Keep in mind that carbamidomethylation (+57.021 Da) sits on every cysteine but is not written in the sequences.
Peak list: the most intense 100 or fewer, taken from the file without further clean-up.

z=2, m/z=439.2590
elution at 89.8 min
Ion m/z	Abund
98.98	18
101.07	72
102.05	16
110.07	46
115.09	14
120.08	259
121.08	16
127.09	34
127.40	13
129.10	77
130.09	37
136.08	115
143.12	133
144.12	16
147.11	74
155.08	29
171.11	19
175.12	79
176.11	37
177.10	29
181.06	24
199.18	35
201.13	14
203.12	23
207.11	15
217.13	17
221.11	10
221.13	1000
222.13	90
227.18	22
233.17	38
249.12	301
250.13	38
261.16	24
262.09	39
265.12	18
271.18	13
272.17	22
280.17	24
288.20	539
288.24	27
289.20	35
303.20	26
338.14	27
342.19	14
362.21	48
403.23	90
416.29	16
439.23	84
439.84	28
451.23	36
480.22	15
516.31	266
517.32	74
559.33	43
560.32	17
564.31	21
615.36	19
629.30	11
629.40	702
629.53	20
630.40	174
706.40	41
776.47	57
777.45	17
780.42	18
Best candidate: TFLDILR
P(correct): 0.85
Next best: TFLIDLR (prob. 0.10)
Modifications: none; Elemental formula: C41H68N10O11; Error: -3.9 ppm; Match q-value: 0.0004
Fragment assignments (first sequence):
175.12 y1
288.20 y2
516.31 y4
629.40 y5
776.47 y6
249.12 b2
362.21 b3
271.18 y2-NH3
221.13 a2
199.18 internal IL-CO
227.18 internal IL
233.17 internal FL-CO
261.16 internal FL
120.08 imm. F
121.08 imm. F isotope
222.13 a2 isotope
250.13 b2 isotope
289.20 y2 isotope
630.40 y5 isotope
Likely also present: EHALLAYTLGVK, 3+, precursor 438.92. Ions: y1 147.11, y3 303.20, b3 338.14, y4 416.29, b4 451.23

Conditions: The biological source of the sample is Cricetulus griseus. Conditions of this sample: strain: CHO-K1 (monoclonal antibody producing); material: cells; medium: SFM-II; treatment: 37 °C (no shift). Digestion: trypsin. These are HCD spectra acquired on Orbitrap Eclipse.